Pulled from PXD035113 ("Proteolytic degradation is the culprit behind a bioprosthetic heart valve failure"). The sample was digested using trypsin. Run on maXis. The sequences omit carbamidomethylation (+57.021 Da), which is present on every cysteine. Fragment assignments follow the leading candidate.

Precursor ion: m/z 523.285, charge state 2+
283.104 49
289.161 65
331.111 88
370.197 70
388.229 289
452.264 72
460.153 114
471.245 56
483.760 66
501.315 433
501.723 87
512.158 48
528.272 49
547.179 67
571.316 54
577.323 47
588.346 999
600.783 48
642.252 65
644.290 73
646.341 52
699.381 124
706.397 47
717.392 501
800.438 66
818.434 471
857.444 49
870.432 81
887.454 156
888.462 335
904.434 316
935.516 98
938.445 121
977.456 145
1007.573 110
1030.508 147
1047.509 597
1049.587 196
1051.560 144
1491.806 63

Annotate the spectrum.
y(2) +NR (289.161), y(3) +V (388.229), y(4) +L (501.315), y(5) +S (588.346), y(6) +E (717.392), y(5)-NH3 (571.316), y(6)-H2O (699.381)

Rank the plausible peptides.
1. LQSESLVNR, probability 0.98

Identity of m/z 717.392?
m/z 717.392, ion y(6), the last 6 residues (ESLVNR), charge 1+.

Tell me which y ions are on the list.
y2, y3, y4, y5 and y6.

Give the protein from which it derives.
Zinc finger protein 350 (ZNF350, Q9GZX5), residues 91 to 99.

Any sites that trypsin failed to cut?
Missed sites: 0.